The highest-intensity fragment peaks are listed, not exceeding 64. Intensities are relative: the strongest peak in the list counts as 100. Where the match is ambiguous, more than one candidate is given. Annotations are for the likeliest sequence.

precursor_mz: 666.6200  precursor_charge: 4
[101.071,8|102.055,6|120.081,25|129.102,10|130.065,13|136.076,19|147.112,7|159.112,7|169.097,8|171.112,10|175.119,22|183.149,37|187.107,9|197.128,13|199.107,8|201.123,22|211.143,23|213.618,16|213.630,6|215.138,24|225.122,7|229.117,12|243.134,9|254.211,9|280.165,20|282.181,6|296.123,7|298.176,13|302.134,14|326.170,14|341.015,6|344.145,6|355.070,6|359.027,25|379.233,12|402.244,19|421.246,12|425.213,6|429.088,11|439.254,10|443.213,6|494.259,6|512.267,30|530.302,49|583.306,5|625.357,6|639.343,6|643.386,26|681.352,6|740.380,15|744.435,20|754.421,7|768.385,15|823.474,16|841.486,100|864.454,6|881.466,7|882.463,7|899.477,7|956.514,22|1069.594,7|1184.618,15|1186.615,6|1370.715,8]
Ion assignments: 175.119: y1; 402.244: y3; 530.302: y4; 643.386: y5; 744.435: y6; 841.486: y7; 421.246: y7 2+; 956.514: y8; 1069.594: y9; 1184.618: y10; 1370.715: y12; 243.134: b2; 899.477: b8; 823.474: y7-H2O; 225.122: b2-H2O; 326.170: b3-H2O; 439.254: b4-H2O; 681.352: b6-H2O; 768.385: b7-H2O; 881.466: b8-H2O; 882.463: b8-NH3; 102.055: a1; 215.138: a2; 159.112: SV-CO internal; 169.097: AP internal; 171.112: PT-CO internal; 183.149: PL-CO internal; 187.107: SV internal; 199.107: PT internal; 201.123: SL internal; 211.143: PL internal; 229.117: DI internal; 280.165: PLS-H2O internal; 282.181: LAP internal; 298.176: PLS internal; 302.134: SVD internal; 344.145: DID internal; 443.213: VDID internal; 512.267: PLSVD internal; 625.357: PLSVDI internal; 101.071: imm(Q)
Match: EITINQSLLAPLSVDIDPTIQQVR 99%
PTMs: none
Mass error: -1.2 ppm
Backbone bonds with an ion: 12 of 23
Source protein: Keratin, type II cytoskeletal 7 (Krt7, Q9DCV7)
Location: 59-82
Organism: Mus musculus
Observed mass: 2662.451 Da
Order taken from the database: E1-I2, T3-L8, L9-L12, S13-V14, Q22-V23

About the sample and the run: This sample is of Mus musculus origin. Sample details: strain: Fh1fl/fl cell line; material: cells; genotype: wild type (Fh1 floxed); time: 48 hours culture; extract: RIME immunoprecipitation, on-bead tryptic digest. For digestion, trypsin was used. Mass spectrometer: Q Exactive HF. Fragmentation method: HCD.